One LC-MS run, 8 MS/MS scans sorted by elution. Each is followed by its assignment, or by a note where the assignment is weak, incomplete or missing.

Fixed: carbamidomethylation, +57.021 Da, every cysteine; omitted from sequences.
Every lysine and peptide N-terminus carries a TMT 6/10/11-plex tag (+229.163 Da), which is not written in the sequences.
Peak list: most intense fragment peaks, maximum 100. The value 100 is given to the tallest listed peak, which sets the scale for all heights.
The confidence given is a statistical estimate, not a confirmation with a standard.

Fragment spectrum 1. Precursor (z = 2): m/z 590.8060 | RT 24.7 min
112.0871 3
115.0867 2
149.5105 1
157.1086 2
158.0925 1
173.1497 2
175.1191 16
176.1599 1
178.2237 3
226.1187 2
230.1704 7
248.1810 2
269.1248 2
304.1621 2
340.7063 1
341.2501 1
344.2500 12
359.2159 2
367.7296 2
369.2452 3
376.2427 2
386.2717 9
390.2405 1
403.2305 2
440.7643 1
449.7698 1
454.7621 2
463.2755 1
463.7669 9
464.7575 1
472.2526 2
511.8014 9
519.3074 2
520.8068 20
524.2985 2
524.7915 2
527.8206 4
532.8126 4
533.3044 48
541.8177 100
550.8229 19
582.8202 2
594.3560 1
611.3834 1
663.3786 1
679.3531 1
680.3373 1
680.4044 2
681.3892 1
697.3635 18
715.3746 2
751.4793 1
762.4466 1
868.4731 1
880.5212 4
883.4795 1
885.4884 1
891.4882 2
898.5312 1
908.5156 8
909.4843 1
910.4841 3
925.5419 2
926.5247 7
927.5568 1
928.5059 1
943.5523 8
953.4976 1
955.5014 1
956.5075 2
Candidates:
1. RPQS(ph)VER, probability 98%
Modifications: phosphorylation on S4
Elemental formula: C43[13C]4H83N15[15N]O17P
Precursor mass error: +0.9 ppm
Source protein: Etoposide-induced protein 2.4 (Ei24, Q61070)
Peaks accounted for: 175.1191 is y1, 304.1621 is y2, 403.2305 is y3, 386.2717 is b1, 611.3834 is b3, 157.1086 is y1-H2O, 158.0925 is y1-NH3, 472.2526 is y4-H3PO4, 697.3635 is y6-H3PO4, 594.3560 is b3-NH3, 680.4044 is b4-H3PO4, 340.7063 is b4-H3PO4²⁺, 390.2405 is b5-H3PO4²⁺, 908.5156 is b6-H3PO4, 454.7621 is b6-H3PO4²⁺, 541.8177 is precursor-H3PO4²⁺, 226.1187 is internal PQ, 112.0871 is immonium R-NH3, 230.1704 is tag ion

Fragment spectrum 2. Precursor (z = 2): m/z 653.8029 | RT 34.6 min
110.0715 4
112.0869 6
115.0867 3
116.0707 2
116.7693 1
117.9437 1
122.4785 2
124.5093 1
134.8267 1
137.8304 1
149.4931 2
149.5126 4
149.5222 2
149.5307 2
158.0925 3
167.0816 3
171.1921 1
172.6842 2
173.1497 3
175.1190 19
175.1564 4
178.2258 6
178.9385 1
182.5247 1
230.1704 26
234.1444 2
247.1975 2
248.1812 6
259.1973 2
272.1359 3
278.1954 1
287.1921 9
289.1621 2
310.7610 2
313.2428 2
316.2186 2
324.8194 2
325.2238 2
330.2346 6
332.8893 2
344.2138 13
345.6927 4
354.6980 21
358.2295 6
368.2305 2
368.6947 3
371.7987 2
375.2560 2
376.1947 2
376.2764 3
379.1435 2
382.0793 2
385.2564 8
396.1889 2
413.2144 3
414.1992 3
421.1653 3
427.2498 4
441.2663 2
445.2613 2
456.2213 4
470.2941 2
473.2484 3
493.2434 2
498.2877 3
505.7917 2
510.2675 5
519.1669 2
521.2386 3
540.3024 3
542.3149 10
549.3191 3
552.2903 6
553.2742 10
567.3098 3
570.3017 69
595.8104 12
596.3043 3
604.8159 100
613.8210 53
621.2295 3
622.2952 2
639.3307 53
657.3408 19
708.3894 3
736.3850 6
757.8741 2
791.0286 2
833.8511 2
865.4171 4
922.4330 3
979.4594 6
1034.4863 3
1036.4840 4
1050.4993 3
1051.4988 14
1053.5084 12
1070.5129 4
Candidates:
1. GGPES(ph)PPSNR, probability 98%
Modifications: phosphorylation on S5
Elemental formula: C48[13C]4H85N15[15N]O21P
Precursor mass error: -0.4 ppm
Source protein: Rho GTPase-activating protein SYDE1 (Syde1, Q9DBZ9)
Peaks accounted for: 175.1190 is y1, 289.1621 is y2, 376.1947 is y3, 473.2484 is y4, 287.1921 is b1, 344.2138 is b2, 441.2663 is b3, 158.0925 is y1-NH3, 272.1359 is y2-NH3, 456.2213 is y4-NH3, 553.2742 is y5-NH3, 865.4171 is y8-H3PO4, 922.4330 is y9-H3PO4, 639.3307 is b5-H3PO4, 736.3850 is b6-H3PO4, 259.1973 is a1, 316.2186 is a2, 604.8159 is precursor-H3PO4²⁺, 396.1889 is internal PPSN, 112.0869 is immonium R-NH3, 230.1704 is tag ion

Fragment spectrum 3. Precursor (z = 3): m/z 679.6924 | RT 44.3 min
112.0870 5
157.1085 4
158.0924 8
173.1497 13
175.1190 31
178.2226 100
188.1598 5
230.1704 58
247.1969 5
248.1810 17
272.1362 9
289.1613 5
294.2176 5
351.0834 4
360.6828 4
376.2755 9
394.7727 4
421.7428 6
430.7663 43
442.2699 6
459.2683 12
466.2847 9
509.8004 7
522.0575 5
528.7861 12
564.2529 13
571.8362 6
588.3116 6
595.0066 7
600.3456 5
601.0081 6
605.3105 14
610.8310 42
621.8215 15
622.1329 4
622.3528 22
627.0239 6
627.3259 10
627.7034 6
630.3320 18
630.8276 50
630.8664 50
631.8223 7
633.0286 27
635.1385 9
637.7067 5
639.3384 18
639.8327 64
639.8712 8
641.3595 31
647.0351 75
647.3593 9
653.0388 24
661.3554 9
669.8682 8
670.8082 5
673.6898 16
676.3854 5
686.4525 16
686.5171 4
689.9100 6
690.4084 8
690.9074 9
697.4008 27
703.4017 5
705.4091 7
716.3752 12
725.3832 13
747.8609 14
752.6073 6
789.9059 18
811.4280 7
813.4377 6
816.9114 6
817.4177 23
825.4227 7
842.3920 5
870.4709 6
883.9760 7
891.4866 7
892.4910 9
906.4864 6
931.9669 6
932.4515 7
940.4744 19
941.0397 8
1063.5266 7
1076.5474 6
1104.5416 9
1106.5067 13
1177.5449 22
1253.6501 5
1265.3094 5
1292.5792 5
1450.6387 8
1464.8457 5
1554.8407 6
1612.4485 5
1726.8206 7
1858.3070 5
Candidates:
1. KGTDASSDTQEAVNR, probability 99%
Modifications: only the fixed ones
Elemental formula: C77[13C]8H143N23[15N]2O32
Precursor mass error: +0.7 ppm
Source protein: DNA-directed RNA polymerase I subunit RPA34 (Polr1g, Q76KJ5)
Peaks accounted for: 175.1190 is y1, 289.1613 is y2, 459.2683 is y4, 588.3116 is y5, 716.3752 is y6, 817.4177 is y7, 932.4515 is y8, 1106.5067 is y10, 1177.5449 is y11, 1292.5792 is y12, 1450.6387 is y14, 294.2176 is b1²⁺, 430.7663 is b4²⁺, 466.2847 is b5²⁺, 509.8004 is b6²⁺, 610.8310 is b8²⁺, 661.3554 is b9²⁺, 725.3832 is b10²⁺, 789.9059 is b11²⁺, 825.4227 is b12²⁺, 157.1085 is y1-H2O, 158.0924 is y1-NH3, 272.1362 is y2-NH3, 816.9114 is b12-NH3²⁺, 673.6898 is precursor-H2O³⁺, 112.0870 is immonium R-NH3, 230.1704 is tag ion

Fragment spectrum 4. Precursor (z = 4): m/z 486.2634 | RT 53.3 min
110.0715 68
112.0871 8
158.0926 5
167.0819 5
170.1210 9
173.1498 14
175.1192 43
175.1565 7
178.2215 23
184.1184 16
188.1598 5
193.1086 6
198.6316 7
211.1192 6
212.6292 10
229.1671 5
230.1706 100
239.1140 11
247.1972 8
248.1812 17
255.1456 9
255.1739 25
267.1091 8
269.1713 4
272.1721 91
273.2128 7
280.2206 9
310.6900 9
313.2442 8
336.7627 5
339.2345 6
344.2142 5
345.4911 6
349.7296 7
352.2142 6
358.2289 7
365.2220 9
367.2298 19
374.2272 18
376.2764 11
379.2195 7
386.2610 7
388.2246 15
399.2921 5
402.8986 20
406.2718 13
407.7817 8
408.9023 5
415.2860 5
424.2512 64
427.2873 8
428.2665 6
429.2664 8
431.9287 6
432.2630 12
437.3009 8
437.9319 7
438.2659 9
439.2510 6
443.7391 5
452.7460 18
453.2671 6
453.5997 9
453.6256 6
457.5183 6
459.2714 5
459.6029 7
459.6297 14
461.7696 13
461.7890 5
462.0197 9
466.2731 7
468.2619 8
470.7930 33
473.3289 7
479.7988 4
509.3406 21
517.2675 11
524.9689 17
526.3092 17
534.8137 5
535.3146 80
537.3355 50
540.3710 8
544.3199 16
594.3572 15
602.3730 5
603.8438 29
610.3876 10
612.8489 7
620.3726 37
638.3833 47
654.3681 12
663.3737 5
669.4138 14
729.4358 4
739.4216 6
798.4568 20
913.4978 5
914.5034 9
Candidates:
1. HGLTHEELKS(ph)PR, probability 99%
Modifications: phosphorylation on S10
Elemental formula: C76[13C]8H139N22[15N]2O26P
Precursor mass error: +0.3 ppm
Source protein: Thyroid hormone receptor-associated protein 3 (Thrap3, Q569Z6)
Peaks accounted for: 175.1192 is y1, 272.1721 is y2, 367.2298 is b1, 184.1184 is b1²⁺, 424.2512 is b2, 212.6292 is b2²⁺, 537.3355 is b3, 269.1713 is b3²⁺, 638.3833 is b4, 388.2246 is b5²⁺, 452.7460 is b6²⁺, 517.2675 is b7²⁺, 158.0926 is y1-NH3, 255.1456 is y2-NH3, 349.7296 is y4-H3PO4²⁺, 406.2718 is y5-H3PO4²⁺, 470.7930 is y6-H3PO4²⁺, 535.3146 is y7-H3PO4²⁺, 603.8438 is y8-H3PO4²⁺, 654.3681 is y9-H3PO4²⁺, 739.4216 is y11-H3PO4²⁺, 620.3726 is b4-H2O, 310.6900 is b4-H2O²⁺, 379.2195 is b5-H2O²⁺, 443.7391 is b6-H2O²⁺, 339.2345 is a1, 509.3406 is a3, 610.3876 is a4, 461.7696 is precursor-H3PO4⁴⁺, 211.1192 is internal TH-CO, 239.1140 is internal TH, 267.1091 is internal HE, 729.4358 is internal EELK, 110.0715 is immonium H, 112.0871 is immonium R-NH3, 230.1706 is tag ion, 462.0197 is precursor-H3PO4⁴⁺ M+1

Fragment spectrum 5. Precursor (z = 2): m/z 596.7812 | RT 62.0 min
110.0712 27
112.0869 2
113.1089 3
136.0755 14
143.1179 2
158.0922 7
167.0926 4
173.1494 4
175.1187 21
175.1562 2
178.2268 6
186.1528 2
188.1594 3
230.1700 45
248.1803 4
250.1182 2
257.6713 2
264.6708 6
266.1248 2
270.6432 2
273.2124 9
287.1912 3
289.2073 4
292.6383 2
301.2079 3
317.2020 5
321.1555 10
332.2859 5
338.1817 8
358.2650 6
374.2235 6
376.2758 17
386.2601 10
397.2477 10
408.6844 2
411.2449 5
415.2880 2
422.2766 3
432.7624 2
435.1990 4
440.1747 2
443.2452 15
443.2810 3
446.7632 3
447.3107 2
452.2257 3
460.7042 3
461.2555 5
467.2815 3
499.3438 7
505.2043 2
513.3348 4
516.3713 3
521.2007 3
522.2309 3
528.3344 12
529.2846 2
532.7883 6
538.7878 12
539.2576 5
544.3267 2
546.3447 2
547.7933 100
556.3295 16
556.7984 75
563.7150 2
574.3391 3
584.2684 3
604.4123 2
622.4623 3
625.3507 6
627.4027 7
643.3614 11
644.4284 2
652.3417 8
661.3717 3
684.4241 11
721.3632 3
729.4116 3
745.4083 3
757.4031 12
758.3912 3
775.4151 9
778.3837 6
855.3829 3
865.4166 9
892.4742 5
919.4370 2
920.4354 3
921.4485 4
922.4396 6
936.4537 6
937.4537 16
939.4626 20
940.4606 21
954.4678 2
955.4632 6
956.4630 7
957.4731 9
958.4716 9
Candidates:
1. SGS(ph)ISNYR, probability 99%
Modifications: phosphorylation on S3
Elemental formula: C44[13C]4H79N13[15N]O19P
Precursor mass error: -0.8 ppm
Source protein: 5'-AMP-activated protein kinase catalytic subunit alpha-1 (Prkaa1, Q5EG47)
Peaks accounted for: 175.1187 is y1, 338.1817 is y2, 452.2257 is y3, 539.2576 is y4, 652.3417 is y5, 317.2020 is b1, 374.2235 is b2, 855.3829 is b6, 158.0922 is y1-NH3, 321.1555 is y2-NH3, 435.1990 is y3-NH3, 522.2309 is y4-NH3, 721.3632 is y6-H3PO4, 778.3837 is y7-H3PO4, 443.2452 is b3-H3PO4, 556.3295 is b4-H3PO4, 643.3614 is b5-H3PO4, 757.4031 is b6-H3PO4, 289.2073 is a1, 547.7933 is precursor-H3PO4²⁺, 112.0869 is immonium R-NH3, 136.0755 is immonium Y, 230.1700 is tag ion

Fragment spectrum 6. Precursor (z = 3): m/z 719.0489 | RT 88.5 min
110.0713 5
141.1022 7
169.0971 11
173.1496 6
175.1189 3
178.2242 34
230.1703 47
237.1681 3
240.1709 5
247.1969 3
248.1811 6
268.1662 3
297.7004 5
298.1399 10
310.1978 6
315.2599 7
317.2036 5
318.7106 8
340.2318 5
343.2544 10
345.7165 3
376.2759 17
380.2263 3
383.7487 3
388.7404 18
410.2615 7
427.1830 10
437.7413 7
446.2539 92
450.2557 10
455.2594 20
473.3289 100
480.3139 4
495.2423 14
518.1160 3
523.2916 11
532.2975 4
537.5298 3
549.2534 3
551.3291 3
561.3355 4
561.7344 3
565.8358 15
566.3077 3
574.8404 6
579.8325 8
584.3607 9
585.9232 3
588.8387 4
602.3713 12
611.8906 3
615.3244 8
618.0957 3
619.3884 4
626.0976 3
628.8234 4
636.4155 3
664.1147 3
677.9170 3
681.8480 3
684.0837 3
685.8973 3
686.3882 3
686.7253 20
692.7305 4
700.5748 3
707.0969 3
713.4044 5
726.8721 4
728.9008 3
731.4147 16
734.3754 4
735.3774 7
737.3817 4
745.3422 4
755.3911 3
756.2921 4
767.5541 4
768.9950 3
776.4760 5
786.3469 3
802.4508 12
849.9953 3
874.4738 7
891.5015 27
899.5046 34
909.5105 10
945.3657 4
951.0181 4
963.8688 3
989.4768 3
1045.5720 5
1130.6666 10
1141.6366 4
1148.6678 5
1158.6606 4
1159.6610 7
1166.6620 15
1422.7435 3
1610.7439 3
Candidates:
1. IHRAS(ph)DPGLPAEEPK, probability 99%
Modifications: phosphorylation on S5
Elemental formula: C86[13C]8H154N23[15N]2O30P
Precursor mass error: +0.4 ppm
Source protein: Multifunctional protein CAD (Cad, B2RQC6)
Peaks accounted for: 376.2759 is y1, 473.3289 is y2, 237.1681 is y2²⁺, 602.3713 is y3, 731.4147 is y4, 802.4508 is y5, 899.5046 is y6, 450.2557 is y6²⁺, 1166.6620 is y9, 343.2544 is b1, 480.3139 is b2, 636.4155 is b3, 318.7106 is b3²⁺, 989.4768 is b6, 495.2423 is b6²⁺, 628.8234 is b9²⁺, 584.3607 is y3-H2O, 713.4044 is y4-H2O, 619.3884 is b3-NH3, 310.1978 is b3-NH3²⁺, 345.7165 is b4-NH3²⁺, 776.4760 is b5-H3PO4, 388.7404 is b5-H3PO4²⁺, 891.5015 is b6-H3PO4, 446.2539 is b6-H3PO4²⁺, 1045.5720 is b8-H3PO4, 523.2916 is b8-H3PO4²⁺, 1158.6606 is b9-H3PO4, 579.8325 is b9-H3PO4²⁺, 315.2599 is a1, 686.3882 is precursor-H3PO4³⁺, 141.1022 is internal PA-CO, 169.0971 is internal PA, 268.1662 is internal PGL, 298.1399 is internal PAE, 427.1830 is internal PAEE, 110.0713 is immonium H, 230.1703 is tag ion

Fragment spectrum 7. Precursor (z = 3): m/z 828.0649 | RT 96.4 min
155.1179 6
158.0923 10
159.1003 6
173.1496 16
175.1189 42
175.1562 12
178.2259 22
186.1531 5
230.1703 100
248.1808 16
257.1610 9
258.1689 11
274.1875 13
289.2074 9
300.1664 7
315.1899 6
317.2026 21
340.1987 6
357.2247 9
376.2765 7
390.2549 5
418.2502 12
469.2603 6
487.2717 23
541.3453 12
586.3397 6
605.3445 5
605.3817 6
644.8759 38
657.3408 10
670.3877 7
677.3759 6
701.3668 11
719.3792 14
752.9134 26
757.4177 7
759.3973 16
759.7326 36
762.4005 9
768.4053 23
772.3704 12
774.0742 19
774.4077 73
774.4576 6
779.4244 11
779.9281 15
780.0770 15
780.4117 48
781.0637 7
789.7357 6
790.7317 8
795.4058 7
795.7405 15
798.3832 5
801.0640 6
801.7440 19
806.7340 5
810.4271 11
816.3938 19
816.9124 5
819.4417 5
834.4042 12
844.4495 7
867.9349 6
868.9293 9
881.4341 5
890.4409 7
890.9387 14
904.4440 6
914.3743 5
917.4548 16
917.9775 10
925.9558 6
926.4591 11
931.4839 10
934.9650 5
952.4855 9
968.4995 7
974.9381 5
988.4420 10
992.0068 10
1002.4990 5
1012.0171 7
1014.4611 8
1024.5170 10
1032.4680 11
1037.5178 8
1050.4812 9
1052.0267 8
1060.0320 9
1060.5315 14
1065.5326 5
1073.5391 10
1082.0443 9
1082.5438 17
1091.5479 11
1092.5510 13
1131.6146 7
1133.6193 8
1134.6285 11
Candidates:
1. STSVDDTDKSS(ph)SEAIM(ox)VR, probability 45%
2. STSVDDTDKSSS(ph)EAIM(ox)VR, probability 30%
3. STSVDDTDKS(ph)SSEAIM(ox)VR, probability 10%
4. STSVDDT(ph)DKSSSEAIM(ox)VR, probability 10%
Source protein: Cordon-bleu protein-like 1 (Cobll1, Q3UMF0)
Peaks accounted for, assuming the first: 175.1189 is y1, 274.1875 is y2, 605.3445 is y5, 317.2026 is b1, 418.2502 is b2, 719.3792 is b5, 834.4042 is b6, 1050.4812 is b8, 974.9381 is b14²⁺, 158.0923 is y1-NH3, 257.1610 is y2-NH3, 357.2247 is y3-CH4SO, 541.3453 is y5-CH4SO, 670.3877 is y6-CH4SO, 757.4177 is y7-CH4SO, 890.4409 is y8-H3PO4, 890.9387 is y14-H3PO4²⁺, 487.2717 is b3-H2O, 586.3397 is b4-H2O, 701.3668 is b5-H2O, 816.3938 is b6-H2O, 1032.4680 is b8-H2O, 925.9558 is b14-H3PO4²⁺, 289.2074 is a1, 390.2549 is a2, 795.4058 is precursor-H3PO4³⁺, 806.7340 is precursor-CH4SO³⁺, 230.1703 is tag ion, 795.7405 is precursor-H3PO4³⁺ M+1, 926.4591 is b14-H3PO4²⁺ M+1

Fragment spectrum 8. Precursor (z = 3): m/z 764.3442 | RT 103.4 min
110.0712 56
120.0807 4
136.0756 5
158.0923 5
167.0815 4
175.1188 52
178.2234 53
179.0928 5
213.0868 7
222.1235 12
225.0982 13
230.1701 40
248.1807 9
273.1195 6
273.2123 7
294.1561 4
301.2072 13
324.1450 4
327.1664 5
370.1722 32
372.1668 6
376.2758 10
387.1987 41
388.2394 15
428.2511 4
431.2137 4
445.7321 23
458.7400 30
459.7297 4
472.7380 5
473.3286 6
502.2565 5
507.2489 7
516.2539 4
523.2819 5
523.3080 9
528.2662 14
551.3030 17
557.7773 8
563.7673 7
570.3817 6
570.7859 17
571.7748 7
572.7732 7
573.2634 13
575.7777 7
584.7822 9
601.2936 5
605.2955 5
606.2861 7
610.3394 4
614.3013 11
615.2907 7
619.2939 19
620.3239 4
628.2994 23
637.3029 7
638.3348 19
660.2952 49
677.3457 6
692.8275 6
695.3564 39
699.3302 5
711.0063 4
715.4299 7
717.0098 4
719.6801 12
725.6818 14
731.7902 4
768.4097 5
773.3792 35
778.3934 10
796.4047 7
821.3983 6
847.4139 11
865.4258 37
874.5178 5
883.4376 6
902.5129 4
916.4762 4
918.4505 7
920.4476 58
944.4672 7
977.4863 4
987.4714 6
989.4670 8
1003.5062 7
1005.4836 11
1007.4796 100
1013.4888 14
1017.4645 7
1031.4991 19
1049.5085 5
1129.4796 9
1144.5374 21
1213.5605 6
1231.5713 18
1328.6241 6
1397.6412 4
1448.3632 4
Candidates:
1. ASYSGTS(ph)PSHSFISGEPDR, probability 98%
Modifications: phosphorylation on S7
Elemental formula: C92[13C]4H145N25[15N]O37P
Precursor mass error: +0.1 ppm
Source protein: Pleckstrin homology-like domain family B member 2 (Phldb2, Q8K1N2)
Peaks accounted for: 175.1188 is y1, 387.1987 is y3, 573.2634 is y5, 660.2952 is y6, 773.3792 is y7, 920.4476 is y8, 1007.4796 is y9, 1144.5374 is y10, 572.7732 is y10²⁺, 1231.5713 is y11, 1328.6241 is y12, 301.2072 is b1, 388.2394 is b2, 551.3030 is b3, 638.3348 is b4, 695.3564 is b5, 796.4047 is b6, 158.0923 is y1-NH3, 273.1195 is y2-NH3, 370.1722 is y3-NH3, 989.4670 is y9-H2O, 563.7673 is y10-H2O²⁺, 1213.5605 is y11-H2O, 1397.6412 is y13-H3PO4, 699.3302 is y13-H3PO4²⁺, 620.3239 is b4-H2O, 677.3457 is b5-H2O, 778.3934 is b6-H2O, 865.4258 is b7-H3PO4, 1049.5085 is b9-H3PO4, 1129.4796 is b9-H2O, 637.3029 is b11-H3PO4²⁺, 273.2123 is a1, 523.3080 is a3, 610.3394 is a4, 768.4097 is a6, 213.0868 is internal PD, 225.0982 is internal SH, 372.1668 is internal HSF, 110.0712 is immonium H, 120.0807 is immonium F, 136.0756 is immonium Y, 230.1701 is tag ion

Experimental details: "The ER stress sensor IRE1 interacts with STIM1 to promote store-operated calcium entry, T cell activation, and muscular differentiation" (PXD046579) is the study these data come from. Sample species: Mus musculus. Phosphoproteomic comparison of IRE1 knockout mouse embryonic fibroblasts with knockout cells re-expressing HA-tagged IRE1, grown in 25 mM glucose medium. Biological replicates of both genotypes were TMT-labelled, pooled and analysed in a single multiplexed run after phosphopeptide enrichment. Lysis, trypsin digestion, TMT labelling, pooling, Fe-NTA phosphopeptide enrichment; nanoLC C18 180 min gradient on Orbitrap Fusion Lumos, DDA with HCD MS2 in Orbitrap. Conditions of this sample: strain: mouse embryonic fibroblasts; material: cells; medium: 25 mM glucose medium; extract: Fe-NTA phosphopeptide enrichment; mixed genotypes: IRE1 knockout and IRE1 knockout with IRE1-HA re-expression. Proteins were cut into peptides with trypsin. The fragmentation method was HCD, and the measurements were made on Orbitrap Fusion Lumos.